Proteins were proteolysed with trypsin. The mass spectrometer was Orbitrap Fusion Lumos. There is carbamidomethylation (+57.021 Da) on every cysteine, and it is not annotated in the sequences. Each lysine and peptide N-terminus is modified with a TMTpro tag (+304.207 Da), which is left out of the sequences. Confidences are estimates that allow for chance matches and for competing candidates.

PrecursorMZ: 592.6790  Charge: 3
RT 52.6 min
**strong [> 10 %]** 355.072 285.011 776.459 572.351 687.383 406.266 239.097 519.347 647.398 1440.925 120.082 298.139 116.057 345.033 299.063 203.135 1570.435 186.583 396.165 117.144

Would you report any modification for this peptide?
None to report.

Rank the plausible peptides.
TLQELSIDGLLNR
Probability correct: 0.99

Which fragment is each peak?
776.459,b4
572.351,y5
687.383,y6
406.266,b1
519.347,b2
647.398,b3

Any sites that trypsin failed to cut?
The peptide contains none.

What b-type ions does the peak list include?
b1, b2, b3 and b4.